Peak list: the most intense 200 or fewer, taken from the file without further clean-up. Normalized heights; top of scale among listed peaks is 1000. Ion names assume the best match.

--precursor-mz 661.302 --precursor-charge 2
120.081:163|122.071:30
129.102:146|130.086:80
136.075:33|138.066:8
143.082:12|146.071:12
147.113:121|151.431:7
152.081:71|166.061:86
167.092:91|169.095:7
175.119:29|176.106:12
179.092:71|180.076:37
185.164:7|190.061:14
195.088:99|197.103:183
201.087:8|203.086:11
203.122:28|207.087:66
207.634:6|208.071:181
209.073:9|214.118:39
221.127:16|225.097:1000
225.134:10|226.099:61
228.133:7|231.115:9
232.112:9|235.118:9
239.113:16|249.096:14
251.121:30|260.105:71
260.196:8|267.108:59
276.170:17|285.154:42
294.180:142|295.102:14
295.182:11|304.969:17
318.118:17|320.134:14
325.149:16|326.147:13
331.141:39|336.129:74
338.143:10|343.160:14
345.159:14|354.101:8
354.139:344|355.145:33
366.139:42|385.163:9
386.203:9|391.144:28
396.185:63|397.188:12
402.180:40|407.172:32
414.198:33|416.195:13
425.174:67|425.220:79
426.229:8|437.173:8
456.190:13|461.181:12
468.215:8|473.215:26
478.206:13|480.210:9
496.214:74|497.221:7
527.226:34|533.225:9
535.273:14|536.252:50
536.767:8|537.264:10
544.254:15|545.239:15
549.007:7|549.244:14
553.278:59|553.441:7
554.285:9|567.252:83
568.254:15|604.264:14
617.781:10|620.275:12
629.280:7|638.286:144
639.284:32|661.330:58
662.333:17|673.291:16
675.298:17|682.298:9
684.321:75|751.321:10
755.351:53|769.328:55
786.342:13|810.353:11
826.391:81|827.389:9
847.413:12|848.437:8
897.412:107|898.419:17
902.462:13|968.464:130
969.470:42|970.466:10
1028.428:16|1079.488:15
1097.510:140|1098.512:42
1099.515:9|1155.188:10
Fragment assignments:
147.113  y1+ +K
294.180  y2+ +F
425.220  y3+ +M
553.278  y4+ +Q
684.321  y5+ +M
755.351  y6+ +A
826.391  y7+ +A
968.464  y9+ +AA
1097.510  y10+ +E
617.781  y11++ +H
225.097  b2+ +SH
354.139  b3+ +E
425.174  b4+ +A
496.214  b5+ +A
567.252  b6+ +A
638.286  b7+ +A
769.328  b8+ +M
385.163  b8++
1028.428  b10+ +QM
129.102  y1-H2O+
130.086  y1-NH3+
276.170  y2-H2O+
536.252  y4-NH3+
1079.488  y10-H2O+
207.087  b2-H2O+
336.129  b3-H2O+
478.206  b5-H2O+
549.244  b6-H2O+
620.275  b7-H2O+
751.321  b8-H2O+
197.103  a2+
326.147  a3+
143.082  internal-AA
201.087  internal-EA
203.086  internal-AM
214.118  internal-AAA
232.112  internal-MQ-CO
239.113  internal-HE-CO
249.096  internal-HE-H2O
260.105  internal-MQ
267.108  internal-HE
285.154  internal-AAAA
320.134  internal-HEA-H2O
331.141  internal-AMQ
338.143  internal-HEA
343.160  internal-EAAA
345.159  internal-AAAM
391.144  internal-MQM
402.180  internal-AAMQ
407.172  internal-QMF
120.081  imm. F
226.099  b2+ 13C
295.182  y2+ 13C
355.145  b3+ 13C
497.221  b5+ 13C
554.285  y4+ 13C
568.254  b6+ 13C
639.284  b7+ 13C
827.389  y7+ 13C
969.470  y9+ 13C
970.466  y9+ 13C2
1098.512  y10+ 13C
1099.515  y10+ 13C2
Peptide matches:
#1 SHEAAAAMQMFK	firm, 99%
Calculated monoisotopic mass: 1320.5955 Da
Species: Mus musculus
Order not fixed by the main ion series: none

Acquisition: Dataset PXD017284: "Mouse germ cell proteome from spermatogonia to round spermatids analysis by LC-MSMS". The sample was sourced from Mus musculus. Recorded for this sample: material: male germ cells; fraction: fraction 3. Enzymatic digestion was performed using trypsin. For these measurements the instrument was Q Exactive HF and fragmentation was done by HCD.